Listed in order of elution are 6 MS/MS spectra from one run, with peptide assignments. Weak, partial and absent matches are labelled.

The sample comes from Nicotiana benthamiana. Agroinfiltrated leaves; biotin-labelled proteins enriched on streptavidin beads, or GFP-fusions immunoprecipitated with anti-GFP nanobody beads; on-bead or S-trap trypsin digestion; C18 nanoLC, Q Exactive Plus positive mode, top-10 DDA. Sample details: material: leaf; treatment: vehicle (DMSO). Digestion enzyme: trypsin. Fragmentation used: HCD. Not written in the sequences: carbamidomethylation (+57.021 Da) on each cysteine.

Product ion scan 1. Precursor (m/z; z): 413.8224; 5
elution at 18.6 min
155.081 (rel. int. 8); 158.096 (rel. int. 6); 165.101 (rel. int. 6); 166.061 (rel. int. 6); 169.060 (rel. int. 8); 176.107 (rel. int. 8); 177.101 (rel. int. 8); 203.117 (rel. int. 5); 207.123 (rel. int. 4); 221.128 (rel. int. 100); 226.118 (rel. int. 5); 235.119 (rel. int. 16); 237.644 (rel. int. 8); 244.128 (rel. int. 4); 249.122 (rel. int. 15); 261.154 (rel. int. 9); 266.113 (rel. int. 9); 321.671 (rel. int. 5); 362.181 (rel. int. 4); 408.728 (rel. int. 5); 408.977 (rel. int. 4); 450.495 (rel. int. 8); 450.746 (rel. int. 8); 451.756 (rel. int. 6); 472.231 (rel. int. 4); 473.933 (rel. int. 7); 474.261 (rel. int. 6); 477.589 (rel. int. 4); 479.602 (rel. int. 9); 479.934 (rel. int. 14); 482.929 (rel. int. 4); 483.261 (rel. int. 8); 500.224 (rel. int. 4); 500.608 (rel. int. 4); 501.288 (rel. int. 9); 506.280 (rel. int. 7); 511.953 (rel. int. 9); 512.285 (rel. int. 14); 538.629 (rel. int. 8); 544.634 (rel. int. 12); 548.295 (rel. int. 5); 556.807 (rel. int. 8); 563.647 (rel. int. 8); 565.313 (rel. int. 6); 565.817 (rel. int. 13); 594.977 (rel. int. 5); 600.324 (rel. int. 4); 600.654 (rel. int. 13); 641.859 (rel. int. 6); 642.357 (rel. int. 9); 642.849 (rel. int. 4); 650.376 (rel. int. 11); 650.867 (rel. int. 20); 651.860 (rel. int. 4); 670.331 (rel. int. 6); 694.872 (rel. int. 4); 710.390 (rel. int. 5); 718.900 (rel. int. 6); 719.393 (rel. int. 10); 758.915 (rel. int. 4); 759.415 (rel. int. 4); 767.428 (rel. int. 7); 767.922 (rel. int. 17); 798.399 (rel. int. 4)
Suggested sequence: TFQGPPHGIQ[+0.9840]VERDKLNK (confidence 90%) or TFQ[+0.9840]GPPHGIQVERDKLNK (confidence 5%)
Positional isomers that this scan does not fully resolve.
Precursor error: +0.2 ppm | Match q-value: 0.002
Peak identities for the leading candidate:
155.08 int. GP
207.12 int. PH-CO
221.13 a2
235.12 int. PH
244.13 y2-NH3
249.12 b2
261.15 y2
451.76 y7++
479.93 y12+++
501.29 y8++
512.29 y13+++
544.63 y14+++
556.81 y9-H2O++
563.65 y15+++
565.82 y9++
600.32 y5-NH3
641.86 y11-H2O++
642.36 y11-NH3++
650.87 y11++
710.39 y12-H2O++
719.39 y12++
758.92 y13-H2O++
759.42 y13-NH3++
767.92 y13++

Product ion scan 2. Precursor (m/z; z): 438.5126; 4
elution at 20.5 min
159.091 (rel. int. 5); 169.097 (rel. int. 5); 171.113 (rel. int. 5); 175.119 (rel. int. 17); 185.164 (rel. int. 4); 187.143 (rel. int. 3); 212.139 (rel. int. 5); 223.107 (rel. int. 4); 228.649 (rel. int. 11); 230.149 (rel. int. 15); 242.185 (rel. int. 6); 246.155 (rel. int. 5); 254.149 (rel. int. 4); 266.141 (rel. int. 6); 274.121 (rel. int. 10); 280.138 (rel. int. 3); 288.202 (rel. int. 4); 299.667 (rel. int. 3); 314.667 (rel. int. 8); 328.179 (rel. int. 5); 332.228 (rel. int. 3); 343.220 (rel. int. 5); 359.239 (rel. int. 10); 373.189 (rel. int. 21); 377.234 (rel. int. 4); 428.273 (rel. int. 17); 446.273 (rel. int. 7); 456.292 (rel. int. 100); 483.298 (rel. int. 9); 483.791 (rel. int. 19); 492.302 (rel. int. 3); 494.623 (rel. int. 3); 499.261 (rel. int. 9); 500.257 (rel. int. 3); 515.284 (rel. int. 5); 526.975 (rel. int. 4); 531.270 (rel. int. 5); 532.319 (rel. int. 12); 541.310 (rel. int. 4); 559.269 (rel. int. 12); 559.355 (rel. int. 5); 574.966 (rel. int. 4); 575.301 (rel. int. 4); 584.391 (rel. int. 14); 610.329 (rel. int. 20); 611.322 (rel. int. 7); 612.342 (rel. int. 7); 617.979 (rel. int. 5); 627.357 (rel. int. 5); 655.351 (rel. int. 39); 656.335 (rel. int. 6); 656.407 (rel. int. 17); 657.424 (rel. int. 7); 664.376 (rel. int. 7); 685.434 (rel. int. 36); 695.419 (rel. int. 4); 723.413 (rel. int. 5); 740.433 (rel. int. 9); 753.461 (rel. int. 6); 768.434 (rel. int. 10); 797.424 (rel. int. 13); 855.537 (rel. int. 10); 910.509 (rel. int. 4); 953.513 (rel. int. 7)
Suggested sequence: not identified

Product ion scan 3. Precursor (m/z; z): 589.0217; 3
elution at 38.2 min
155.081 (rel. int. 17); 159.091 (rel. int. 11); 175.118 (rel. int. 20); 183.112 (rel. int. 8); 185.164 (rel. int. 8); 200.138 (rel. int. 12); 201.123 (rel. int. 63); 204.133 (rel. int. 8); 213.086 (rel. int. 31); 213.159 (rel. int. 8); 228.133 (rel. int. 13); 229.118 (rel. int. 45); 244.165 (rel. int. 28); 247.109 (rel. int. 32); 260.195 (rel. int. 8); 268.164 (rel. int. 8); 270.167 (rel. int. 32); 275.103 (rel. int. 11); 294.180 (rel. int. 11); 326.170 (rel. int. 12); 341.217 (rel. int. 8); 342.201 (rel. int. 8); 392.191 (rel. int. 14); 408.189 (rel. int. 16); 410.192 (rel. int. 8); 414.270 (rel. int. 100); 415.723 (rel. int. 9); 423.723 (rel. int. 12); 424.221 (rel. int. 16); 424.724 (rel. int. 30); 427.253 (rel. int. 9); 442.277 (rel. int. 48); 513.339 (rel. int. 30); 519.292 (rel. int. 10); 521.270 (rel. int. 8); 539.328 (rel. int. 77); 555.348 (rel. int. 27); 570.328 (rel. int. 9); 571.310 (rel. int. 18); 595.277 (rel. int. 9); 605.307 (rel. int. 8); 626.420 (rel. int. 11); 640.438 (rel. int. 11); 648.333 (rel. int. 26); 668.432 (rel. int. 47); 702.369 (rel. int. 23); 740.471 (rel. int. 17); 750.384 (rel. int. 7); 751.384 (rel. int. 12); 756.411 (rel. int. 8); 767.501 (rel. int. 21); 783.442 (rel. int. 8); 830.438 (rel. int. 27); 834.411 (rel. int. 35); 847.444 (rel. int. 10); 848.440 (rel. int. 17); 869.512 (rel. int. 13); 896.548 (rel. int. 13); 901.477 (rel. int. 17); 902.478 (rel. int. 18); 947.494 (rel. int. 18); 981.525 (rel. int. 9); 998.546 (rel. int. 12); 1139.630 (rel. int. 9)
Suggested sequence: KIVDVLVEQ[+0.9840]NIVPGIK (confidence 95%)
Precursor error: +2.0 ppm | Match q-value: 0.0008
Peak identities:
260.20 y2
268.16 int. PGI
342.20 int. LVE
414.27 y4
427.25 int. IVDV
513.34 y5
555.35 b5
570.33 b10++
626.42 y6
640.44 a6
668.43 b6
740.47 y7
767.50 b7
869.51 y8
896.55 b8
981.53 y9-NH3
998.55 y9
1139.63 b10

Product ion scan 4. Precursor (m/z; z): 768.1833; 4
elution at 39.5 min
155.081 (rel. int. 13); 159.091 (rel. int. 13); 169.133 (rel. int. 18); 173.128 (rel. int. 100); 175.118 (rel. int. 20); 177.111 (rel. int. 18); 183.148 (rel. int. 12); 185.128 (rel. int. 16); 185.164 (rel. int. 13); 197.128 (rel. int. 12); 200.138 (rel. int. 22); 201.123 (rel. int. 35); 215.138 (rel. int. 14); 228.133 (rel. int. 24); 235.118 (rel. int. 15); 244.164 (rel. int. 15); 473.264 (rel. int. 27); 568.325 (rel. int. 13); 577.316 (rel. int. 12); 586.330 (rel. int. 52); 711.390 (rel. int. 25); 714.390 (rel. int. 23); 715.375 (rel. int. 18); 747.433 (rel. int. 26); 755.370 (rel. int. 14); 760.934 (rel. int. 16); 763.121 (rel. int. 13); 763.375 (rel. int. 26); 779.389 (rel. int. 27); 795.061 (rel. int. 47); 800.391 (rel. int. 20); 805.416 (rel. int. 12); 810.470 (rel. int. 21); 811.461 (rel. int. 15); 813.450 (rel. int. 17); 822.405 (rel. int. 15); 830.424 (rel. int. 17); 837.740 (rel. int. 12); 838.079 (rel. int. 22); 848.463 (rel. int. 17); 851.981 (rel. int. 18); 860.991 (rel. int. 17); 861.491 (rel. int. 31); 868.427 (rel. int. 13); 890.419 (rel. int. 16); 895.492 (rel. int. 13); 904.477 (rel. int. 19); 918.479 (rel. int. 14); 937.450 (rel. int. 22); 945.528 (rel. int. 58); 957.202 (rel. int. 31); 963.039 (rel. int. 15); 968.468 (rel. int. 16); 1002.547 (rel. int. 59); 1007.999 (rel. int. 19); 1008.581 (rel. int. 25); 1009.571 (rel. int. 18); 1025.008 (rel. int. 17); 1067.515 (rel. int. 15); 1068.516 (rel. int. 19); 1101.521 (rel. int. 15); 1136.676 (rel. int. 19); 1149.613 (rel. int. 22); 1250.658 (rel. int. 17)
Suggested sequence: TVPVGRVETGVLKPGMVVTFGPTGLTTEVK (confidence 90%)
Precursor error: +3.2 ppm | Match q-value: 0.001
Peak identities:
173.13 a2
201.12 b2
473.26 y9++
577.32 y5
747.43 y7
811.46 b16++
848.46 y8
851.98 b17-H2O++
860.99 b17++
861.49 b17++ isotope
945.53 y9
957.20 y28+++
1002.55 y10
1149.61 y11
1250.66 y12

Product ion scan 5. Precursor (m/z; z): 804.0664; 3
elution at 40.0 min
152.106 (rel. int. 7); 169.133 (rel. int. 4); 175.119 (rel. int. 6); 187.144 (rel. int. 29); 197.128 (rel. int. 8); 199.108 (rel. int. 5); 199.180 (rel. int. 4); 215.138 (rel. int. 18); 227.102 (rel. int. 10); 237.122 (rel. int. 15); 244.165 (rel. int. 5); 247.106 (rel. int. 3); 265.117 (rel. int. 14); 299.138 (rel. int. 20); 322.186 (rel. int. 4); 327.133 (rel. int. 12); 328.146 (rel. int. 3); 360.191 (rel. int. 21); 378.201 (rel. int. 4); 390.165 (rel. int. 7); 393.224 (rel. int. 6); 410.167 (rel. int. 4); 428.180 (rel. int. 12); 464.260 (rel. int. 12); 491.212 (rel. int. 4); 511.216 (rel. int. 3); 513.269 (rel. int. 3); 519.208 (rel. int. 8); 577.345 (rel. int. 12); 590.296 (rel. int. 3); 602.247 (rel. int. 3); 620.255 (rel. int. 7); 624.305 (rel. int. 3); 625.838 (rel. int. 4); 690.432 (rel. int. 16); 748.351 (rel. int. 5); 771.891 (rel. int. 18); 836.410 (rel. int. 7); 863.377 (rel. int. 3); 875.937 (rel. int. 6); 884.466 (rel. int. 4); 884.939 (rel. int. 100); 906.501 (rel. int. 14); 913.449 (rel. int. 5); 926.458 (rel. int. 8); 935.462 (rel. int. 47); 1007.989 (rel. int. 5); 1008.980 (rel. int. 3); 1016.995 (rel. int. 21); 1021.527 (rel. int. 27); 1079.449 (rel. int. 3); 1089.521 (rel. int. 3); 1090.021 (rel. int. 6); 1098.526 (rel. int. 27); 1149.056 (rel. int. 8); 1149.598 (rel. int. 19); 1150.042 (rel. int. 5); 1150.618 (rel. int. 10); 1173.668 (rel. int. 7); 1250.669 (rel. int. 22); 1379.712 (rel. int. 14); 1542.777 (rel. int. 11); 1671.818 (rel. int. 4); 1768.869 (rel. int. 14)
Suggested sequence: LTYYTPEYQ[+0.9840]TKDTDILAAFR (confidence 99%)
Precursor error: +1.4 ppm | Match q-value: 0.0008
Peak identities:
175.12 y1
187.14 a2
197.13 b2-H2O
199.11 int. TP
215.14 b2
227.10 int. PE
237.12 int. TY-CO
247.11 int. TY-H2O
265.12 int. TY
299.14 int. YY-CO
322.19 y2
327.13 int. YY
360.19 b3-H2O
378.20 b3
390.17 int. PEY
393.22 y3
410.17 int. TYY-H2O
428.18 int. TYY
464.26 y4
491.21 int. YTPE
519.21 int. PEYQ[+0.9840]
577.35 y5
620.26 int. PEYQ[+0.9840]T
624.31 b5-H2O
625.84 y11++
690.43 y6
748.35 int. PEYQ[+0.9840]TK
771.89 y13++
836.41 y14++
875.94 y15-H2O++
884.94 y15++
906.50 y8
926.46 y16-H2O++
935.46 y16++
1007.99 y17-H2O++
1017.00 y17++
1021.53 y9
1089.52 y18-H2O++
1090.02 y18-NH3++
1098.53 y18++
1149.06 y19++
1250.67 y11
1379.71 y12
1542.78 y13
1671.82 y14
1768.87 y15

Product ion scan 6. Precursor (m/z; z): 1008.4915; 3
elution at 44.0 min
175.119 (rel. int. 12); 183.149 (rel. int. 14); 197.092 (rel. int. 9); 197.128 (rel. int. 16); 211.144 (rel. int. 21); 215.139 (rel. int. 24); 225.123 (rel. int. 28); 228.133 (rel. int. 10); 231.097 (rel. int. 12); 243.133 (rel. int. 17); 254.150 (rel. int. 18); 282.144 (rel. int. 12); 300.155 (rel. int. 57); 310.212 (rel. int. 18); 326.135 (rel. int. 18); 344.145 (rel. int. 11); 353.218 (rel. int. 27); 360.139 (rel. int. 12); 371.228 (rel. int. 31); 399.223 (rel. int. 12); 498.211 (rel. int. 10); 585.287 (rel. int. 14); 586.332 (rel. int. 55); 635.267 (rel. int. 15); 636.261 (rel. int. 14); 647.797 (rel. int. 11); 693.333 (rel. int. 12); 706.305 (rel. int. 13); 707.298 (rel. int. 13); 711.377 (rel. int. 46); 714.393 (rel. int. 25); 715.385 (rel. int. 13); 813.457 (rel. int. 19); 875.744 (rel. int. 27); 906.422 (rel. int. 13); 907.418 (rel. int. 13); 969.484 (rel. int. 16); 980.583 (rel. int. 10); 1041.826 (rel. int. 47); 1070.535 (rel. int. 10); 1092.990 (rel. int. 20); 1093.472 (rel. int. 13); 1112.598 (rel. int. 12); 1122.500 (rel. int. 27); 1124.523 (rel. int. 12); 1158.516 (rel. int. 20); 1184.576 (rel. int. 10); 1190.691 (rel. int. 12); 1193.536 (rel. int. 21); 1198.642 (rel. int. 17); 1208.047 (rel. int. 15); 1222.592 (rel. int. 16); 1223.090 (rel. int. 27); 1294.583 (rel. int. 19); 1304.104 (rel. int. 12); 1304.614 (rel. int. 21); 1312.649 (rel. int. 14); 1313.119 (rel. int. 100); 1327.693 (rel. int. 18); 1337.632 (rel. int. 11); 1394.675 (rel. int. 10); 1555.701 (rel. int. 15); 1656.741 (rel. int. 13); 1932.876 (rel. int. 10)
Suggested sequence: ELGVPIVMHDYLTGGFTAN[+0.9840]TSLAHYCR (confidence 80%)
Peak identities:
175.12 y1
183.15 int. PI-CO
197.13 int. VP
211.14 int. PI
215.14 a2
225.12 b2-H2O
243.13 b2
254.15 int. GVP
282.14 b3-H2O
300.16 b3
310.21 int. VPI
371.23 a4
399.22 b4
498.21 y3
635.27 y4
647.80 y11++
693.33 int. PIVMHD
706.31 y5
906.42 y7
907.42 y7 isotope
1092.99 y19++
1122.50 y9
1158.52 y20++
1193.54 y10
1208.05 y21++
1294.58 y11
1304.10 y23-H2O++
1304.61 y23-NH3++
1313.12 y23++
1555.70 y14
1656.74 y15
1932.88 y17